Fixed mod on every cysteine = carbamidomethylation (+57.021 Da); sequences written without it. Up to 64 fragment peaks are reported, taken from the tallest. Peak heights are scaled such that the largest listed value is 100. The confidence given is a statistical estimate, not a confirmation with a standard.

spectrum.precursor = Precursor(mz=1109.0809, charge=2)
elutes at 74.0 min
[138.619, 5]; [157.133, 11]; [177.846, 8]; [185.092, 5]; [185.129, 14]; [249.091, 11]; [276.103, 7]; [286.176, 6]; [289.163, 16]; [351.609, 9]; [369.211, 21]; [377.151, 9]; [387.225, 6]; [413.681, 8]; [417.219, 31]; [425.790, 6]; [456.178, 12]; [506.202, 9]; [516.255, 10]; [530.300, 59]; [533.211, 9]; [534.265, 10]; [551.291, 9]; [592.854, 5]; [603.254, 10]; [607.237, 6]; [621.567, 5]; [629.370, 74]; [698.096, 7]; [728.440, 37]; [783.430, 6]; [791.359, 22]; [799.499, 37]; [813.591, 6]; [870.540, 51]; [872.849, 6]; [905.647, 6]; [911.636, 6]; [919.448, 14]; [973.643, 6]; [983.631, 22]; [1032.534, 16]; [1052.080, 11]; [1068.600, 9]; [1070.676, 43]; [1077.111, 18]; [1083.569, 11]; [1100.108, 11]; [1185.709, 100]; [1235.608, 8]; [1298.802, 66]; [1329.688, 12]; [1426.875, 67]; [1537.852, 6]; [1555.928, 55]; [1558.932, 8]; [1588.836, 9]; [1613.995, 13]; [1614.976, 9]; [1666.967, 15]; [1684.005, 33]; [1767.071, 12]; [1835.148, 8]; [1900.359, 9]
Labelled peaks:
mz,ion
289.16,y2
417.22,y3
530.30,y4
629.37,y5
728.44,y6
185.13,b2
286.18,b3
387.23,b4
534.27,b5
791.36,b7
1537.85,y14-H2O
369.21,b4-H2O
516.26,b5-H2O
157.13,a2
377.15,internal TM[Oxidation]Q
Possible sequences:
- ALTTM[Oxidation]QEQIDSLAAVVLQNR	secure
PTMs: oxidation on M5 | Elemental formula: C93H161N27O33S | Precursor error: +0.1 ppm | Share of listed intensity explained: 29% | Backbone bonds with an ion: 10 of 19 | Protein: Syncytin-2 (ERVFRD-1, P60508) | Precursor neutral mass: 2216.147 Da

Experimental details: Organism: Homo sapiens. The sample was digested using trypsin. Fragmentation = HCD.